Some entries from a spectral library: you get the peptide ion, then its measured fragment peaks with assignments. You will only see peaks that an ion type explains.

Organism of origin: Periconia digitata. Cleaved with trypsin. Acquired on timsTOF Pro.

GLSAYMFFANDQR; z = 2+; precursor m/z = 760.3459
    (418.20 0.044) <y_3>
    (532.24 0.228) <y_4>
    (603.28 0.234) <y_5>
    (605.28 0.145) <b_6-H2O>
    (750.35 1.000) <y_6>
    (897.42 0.995) <y_7>
    (1028.46 0.904) <y_8>
    (1191.53 0.239) <y_9>
    (1245.53 0.125) <y_10-NH3>
How sure: near certain

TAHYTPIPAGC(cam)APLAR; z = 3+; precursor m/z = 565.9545
    (336.16 0.042) <b_6(2+)>
    (432.21 0.041) <b_8-H2O(2+)>
    (456.29 0.135) <y_4>
    (527.33 0.160) <y_5>
    (574.26 0.253) <b_5>
    (671.31 0.066) <b_6>
    (687.36 0.124) <y_6>
    (744.37 0.523) <y_7>
    (756.40 0.139) <a_7>
    (784.39 0.801) <b_7>
    (815.41 0.397) <y_8>
    (912.47 1.000) <y_9>
    (1009.51 0.029) <b_10>
How sure: near certain

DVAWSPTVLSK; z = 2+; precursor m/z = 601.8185
    (187.10 0.017) <a_2>
    (215.10 0.015) <b_2>
    (286.14 0.014) <b_3>
    (347.23 0.050) <y_3>
    (371.17 0.013) <int. WSP>
    (450.75 0.041) <y_8-NH3(2+)>
    (472.21 0.042) <b_4>
    (485.76 0.013) <y_9-H2O(2+)>
    (498.29 0.061) <int. PTVLS>
    (531.25 0.024) <a_5>
    (547.35 0.022) <y_5>
    (559.24 0.034) <b_5>
    (644.39 0.419) <y_6>
    (713.42 0.026) <y_7-H2O>
    (731.42 1.000) <y_7>
    (899.50 0.013) <y_8-H2O>
    (900.49 0.028) <y_8-NH3>
    (917.50 0.623) <y_8>
    (970.54 0.021) <y_9-H2O>
    (971.52 0.058) <y_9-NH3>
    (988.54 0.474) <y_9>
How sure: near certain

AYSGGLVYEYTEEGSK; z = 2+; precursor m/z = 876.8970
    (408.18 0.012) <a_5>
    (420.20 0.012) <y_4>
    (436.18 0.015) <b_5>
    (521.27 0.047) <a_6>
    (531.25 0.034) <b_6-H2O>
    (549.26 0.100) <b_6>
    (620.33 0.053) <a_7>
    (630.32 0.026) <b_7-H2O>
    (648.33 0.163) <b_7>
    (650.29 0.036) <y_6>
    (811.39 0.041) <b_8>
    (813.36 0.086) <y_7>
    (940.45 0.023) <b_9>
    (942.40 0.105) <y_8>
    (1105.46 0.281) <y_9>
    (1204.53 0.142) <b_11>
    (1317.62 0.012) <y_11>
    (1374.65 0.018) <y_12>
    (1518.68 0.141) <y_14>
    (1681.76 0.023) <y_15>
    (1752.78 1.000) <precursor>
How sure: near certain